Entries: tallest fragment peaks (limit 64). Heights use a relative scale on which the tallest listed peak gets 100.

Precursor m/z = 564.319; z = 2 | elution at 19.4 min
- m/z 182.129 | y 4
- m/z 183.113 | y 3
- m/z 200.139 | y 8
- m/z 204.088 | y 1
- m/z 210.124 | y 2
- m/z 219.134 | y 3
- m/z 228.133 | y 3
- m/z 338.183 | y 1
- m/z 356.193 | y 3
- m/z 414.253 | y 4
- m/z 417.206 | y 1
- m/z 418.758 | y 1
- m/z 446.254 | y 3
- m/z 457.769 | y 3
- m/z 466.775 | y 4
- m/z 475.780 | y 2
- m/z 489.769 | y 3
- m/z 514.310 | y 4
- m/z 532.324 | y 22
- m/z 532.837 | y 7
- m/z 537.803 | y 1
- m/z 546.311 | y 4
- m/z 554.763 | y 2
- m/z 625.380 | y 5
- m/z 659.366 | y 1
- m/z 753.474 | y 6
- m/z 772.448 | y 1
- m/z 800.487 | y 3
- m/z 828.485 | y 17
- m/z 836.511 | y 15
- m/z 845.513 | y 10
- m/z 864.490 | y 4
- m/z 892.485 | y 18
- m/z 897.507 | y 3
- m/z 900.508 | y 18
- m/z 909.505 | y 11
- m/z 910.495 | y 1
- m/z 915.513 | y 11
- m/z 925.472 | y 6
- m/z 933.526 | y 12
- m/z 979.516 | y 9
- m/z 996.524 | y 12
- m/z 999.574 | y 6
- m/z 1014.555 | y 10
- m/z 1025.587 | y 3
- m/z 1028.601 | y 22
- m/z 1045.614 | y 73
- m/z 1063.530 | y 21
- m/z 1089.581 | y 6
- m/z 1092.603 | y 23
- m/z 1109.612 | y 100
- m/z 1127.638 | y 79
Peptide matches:
* QVM(+15.99)KRIHSL [99%]
PTMs: oxidation on M3
Molecular formula: C48H86N16O13S
Intensity explained: 38%
Backbone bonds with an ion: 7 of 8
Source protein: Probable ATP-dependent RNA helicase DDX60 (DDX60, Q8IY21)
Protein positions: 671-679
Precursor neutral mass: 1126.623 Da
Interpreted peaks:
- 219.134: y2
- 356.193: y3
- 625.380: y5
- 753.474: y6
- 900.508: y7
- 999.574: y8
- 228.133: b2
- 659.366: b5
- 772.448: b6
- 909.505: b7
- 338.183: y3-H2O
- 836.511: y7-CH4SO
- 210.124: b2-H2O
- 845.513: b7-CH4SO
- 892.485: b7-NH3
- 446.254: b7-H2O^2
- 979.516: b8-NH3
- 489.769: b8-H2O^2
- 200.139: a2
- 532.324: p-CH4SO^2
- 1127.638: p

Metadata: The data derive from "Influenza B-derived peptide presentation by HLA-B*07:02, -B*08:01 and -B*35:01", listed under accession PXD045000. The origin of the sample is Homo sapiens. Cryomilled cell lysis, HLA-I immunoaffinity purification with W6/32, acid elution, RP-HPLC fractionation pooled into 9 pools, iRT peptides spiked; DDA LC-MS/MS on Q Exactive Plus. No enzymatic digestion preceded the measurement of these peptides.